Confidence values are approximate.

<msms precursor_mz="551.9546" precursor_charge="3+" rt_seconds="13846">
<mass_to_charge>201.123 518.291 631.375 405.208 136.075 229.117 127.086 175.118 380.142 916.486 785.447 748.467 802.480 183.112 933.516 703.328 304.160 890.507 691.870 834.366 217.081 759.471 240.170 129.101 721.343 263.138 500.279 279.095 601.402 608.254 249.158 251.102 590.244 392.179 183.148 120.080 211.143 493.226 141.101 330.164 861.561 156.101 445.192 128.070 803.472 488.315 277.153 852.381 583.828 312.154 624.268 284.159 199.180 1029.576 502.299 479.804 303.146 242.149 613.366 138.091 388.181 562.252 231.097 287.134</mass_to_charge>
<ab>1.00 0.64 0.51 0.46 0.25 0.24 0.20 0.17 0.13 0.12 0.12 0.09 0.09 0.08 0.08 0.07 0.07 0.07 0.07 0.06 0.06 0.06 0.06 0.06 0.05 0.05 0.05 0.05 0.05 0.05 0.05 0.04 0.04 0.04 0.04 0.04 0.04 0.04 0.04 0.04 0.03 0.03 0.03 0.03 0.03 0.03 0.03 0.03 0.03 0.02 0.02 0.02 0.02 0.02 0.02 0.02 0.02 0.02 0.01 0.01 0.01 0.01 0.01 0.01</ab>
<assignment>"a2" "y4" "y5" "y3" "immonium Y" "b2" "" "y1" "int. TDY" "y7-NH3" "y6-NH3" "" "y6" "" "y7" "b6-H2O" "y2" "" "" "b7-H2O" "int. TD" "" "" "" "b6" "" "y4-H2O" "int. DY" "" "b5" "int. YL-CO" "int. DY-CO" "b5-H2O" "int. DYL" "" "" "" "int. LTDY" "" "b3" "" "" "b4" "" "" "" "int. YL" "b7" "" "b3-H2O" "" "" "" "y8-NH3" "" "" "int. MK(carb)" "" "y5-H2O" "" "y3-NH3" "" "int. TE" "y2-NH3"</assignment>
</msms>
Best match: DLTDYLMK(carb)ILTER, 99%
Formula: C72H120N18O24S
Calculated monoisotopic mass: 1652.8444 Da
Share of listed intensity explained: 79%
Residues the ladder does not order: D1-L2

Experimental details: The sample was taken from Homo sapiens. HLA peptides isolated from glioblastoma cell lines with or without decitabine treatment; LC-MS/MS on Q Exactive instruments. Recorded for this sample: material: glioblastoma cell line cells. Fragmentation used: HCD.